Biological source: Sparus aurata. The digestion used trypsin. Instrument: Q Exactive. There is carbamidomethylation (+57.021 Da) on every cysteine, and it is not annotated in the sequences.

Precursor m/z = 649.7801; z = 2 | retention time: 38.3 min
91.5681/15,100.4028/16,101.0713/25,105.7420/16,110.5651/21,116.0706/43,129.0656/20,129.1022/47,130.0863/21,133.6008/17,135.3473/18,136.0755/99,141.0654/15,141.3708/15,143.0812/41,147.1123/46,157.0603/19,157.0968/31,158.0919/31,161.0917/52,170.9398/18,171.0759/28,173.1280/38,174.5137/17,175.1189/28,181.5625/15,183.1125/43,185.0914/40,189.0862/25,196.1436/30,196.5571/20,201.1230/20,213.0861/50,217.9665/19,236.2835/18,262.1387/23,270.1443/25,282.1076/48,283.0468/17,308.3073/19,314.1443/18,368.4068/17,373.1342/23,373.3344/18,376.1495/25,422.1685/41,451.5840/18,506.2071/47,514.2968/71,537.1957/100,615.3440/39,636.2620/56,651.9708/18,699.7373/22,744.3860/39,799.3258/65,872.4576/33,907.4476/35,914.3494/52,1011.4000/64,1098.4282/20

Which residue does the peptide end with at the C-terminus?
That is lysine (K).

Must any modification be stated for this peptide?
The answer is no.

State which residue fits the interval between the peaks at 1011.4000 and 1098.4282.
Gap 87.0282: serine (S), residue mass 87.0320.

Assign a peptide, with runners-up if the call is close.
* LSSPDYVDCDK: almost certain, 99%

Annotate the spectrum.
537.1957 y4; 136.0755 imm(Y); 799.3258 y6; 1011.4000 y8; 636.2620 y5; 914.3494 y7; 506.2071 y8^2+; 129.1022 y1-H2O; 147.1123 y1; 183.1125 b2-H2O; 422.1685 y3; 173.1280 a2; 376.1495 internal PDY; 270.1443 b3-H2O; 262.1387 y2; 130.0863 y1-NH3; 201.1230 b2; 1098.4282 y9

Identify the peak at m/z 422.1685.
What appears at m/z 422.1685 is y3, namely the last 3 residues (CDK), charge 1+.

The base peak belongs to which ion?
Peak at m/z 537.1957, assigned y4: the last 4 residues (DCDK), charge 1+.

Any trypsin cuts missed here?
Zero.

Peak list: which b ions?
b2.